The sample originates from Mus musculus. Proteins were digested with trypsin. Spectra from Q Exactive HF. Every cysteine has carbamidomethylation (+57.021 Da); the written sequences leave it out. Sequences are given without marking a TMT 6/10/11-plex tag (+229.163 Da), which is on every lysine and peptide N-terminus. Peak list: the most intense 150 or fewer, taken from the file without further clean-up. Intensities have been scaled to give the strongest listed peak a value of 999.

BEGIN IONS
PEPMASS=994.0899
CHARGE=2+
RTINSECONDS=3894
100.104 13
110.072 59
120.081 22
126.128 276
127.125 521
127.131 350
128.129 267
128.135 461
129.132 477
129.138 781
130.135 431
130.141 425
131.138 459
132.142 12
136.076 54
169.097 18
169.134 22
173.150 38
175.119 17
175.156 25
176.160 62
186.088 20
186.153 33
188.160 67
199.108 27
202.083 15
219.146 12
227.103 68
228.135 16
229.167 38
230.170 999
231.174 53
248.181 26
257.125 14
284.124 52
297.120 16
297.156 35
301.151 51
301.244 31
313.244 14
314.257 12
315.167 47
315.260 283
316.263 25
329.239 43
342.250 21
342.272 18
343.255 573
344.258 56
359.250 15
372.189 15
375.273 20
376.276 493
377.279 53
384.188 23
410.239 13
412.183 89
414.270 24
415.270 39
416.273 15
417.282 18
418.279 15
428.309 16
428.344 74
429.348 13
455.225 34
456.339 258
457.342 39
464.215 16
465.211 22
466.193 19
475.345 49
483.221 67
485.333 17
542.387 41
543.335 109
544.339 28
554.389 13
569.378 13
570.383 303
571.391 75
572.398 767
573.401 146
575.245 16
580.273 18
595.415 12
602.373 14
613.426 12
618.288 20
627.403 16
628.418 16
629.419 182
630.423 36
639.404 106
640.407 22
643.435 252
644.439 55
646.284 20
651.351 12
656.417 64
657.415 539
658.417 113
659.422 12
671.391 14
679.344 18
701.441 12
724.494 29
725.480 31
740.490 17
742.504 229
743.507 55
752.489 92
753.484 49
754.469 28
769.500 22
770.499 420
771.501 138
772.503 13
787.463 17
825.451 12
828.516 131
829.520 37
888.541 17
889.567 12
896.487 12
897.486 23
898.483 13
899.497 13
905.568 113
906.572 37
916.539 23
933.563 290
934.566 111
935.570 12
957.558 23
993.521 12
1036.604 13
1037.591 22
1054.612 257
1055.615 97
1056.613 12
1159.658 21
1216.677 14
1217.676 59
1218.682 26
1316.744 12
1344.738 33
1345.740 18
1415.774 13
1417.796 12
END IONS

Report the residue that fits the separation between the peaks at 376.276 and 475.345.
Here the gap is 99.069, a match for valine (V) with its residue mass of 99.068.

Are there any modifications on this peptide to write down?
No modifications to list.

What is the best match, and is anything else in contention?
  LINSLYPEGQAPVK (prob. 0.99)

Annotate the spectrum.
mz,ion
126.13,reporter ion
127.13,reporter ion
127.13,reporter ion
128.13,reporter ion
128.14,reporter ion
129.13,reporter ion
129.14,reporter ion
130.14,reporter ion
130.14,reporter ion
131.14,reporter ion
132.14,reporter ion M+1
136.08,Y immonium
169.10,int AP
186.09,int GQ
199.11,int PE-CO
202.08,int NS
227.10,int PE
228.14,int IN
230.17,whole tag
231.17,whole tag M+1
257.13,int GQA
284.12,int PEG
297.16,int QAP
315.17,int INS
315.26,a1
316.26,a1 M+1
343.26,b1
344.26,b1 M+1
359.25,y1-NH3
376.28,y1
377.28,y1 M+1
412.18,int PEGQ
428.34,a2
429.35,a2 M+1
456.34,b2
457.34,b2 M+1
475.35,y2
483.22,int PEGQA
542.39,a3
554.39,y3-H2O
570.38,b3
571.39,b3 M+1
572.40,y3
573.40,y3 M+1
580.27,int PEGQAP
629.42,a4
630.42,a4 M+1
639.40,b4-H2O
640.41,b4-H2O M+1
643.44,y4
644.44,y4 M+1
657.42,b4
658.42,b4 M+1
659.42,b4 M+2
742.50,a5
743.51,a5 M+1
752.49,b5-H2O
754.47,y5-NH3
770.50,b5
771.50,b5 M+1
772.50,b5 M+2
828.52,y6
829.52,y6 M+1
905.57,a6
906.57,a6 M+1
916.54,b6-NH3
933.56,b6
934.57,b6 M+1
935.57,b6 M+2
957.56,y7
1036.60,y8-H2O
1037.59,y8-NH3
1054.61,y8
1055.62,y8 M+1
1056.61,y8 M+2
1159.66,b8
1216.68,b9
1217.68,y9
1218.68,y9 M+1
1316.74,a10
1344.74,b10
1345.74,b10 M+1
1415.77,b11
1417.80,y11

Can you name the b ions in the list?
b1, b2, b3, b4, b5, b6, b8, b9, b10 and b11.

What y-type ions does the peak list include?
y1, y2, y3, y4, y6, y7, y8, y9 and y11.

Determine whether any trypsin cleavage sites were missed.
Zero missed sites.